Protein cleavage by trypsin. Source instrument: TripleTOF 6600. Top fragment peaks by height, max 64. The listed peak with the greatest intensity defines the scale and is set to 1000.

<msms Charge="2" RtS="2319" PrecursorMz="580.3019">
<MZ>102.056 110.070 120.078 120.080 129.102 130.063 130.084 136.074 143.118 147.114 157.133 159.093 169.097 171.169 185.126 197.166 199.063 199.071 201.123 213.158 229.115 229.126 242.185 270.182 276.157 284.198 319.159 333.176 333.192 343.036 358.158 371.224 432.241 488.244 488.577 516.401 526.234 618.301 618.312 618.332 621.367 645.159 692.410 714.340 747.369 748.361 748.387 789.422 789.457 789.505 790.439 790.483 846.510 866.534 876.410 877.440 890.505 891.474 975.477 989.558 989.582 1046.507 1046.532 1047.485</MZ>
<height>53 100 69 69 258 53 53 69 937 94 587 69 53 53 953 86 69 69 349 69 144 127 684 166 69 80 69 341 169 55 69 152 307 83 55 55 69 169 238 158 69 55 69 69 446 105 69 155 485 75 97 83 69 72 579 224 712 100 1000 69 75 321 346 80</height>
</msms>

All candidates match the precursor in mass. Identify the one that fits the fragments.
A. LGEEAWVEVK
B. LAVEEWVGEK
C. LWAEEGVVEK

B, i.e. LAVEEWVGEK. Looking at matched b and y ions, we get 2 for A, 12 for B and 4 for C.

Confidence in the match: 99%
Identified fragments: 975.477 [y8], 185.126 [b2], 157.133 [a2], 876.410 [y7], 747.369 [y6], 201.123 [int VE-CO], 333.176 [y3], 1046.507 [y9], 432.241 [y4], 129.102 [y1-H2O], 618.332 [y5], 229.115 [int VE], 748.361 [y6 13C], 147.114 [y1], 488.244 [y8^2+], 284.198 [b3], 159.093 [immonium W], 276.157 [y2], 358.158 [int VEE], 102.056 [immonium E], 130.084 [y1-NH3]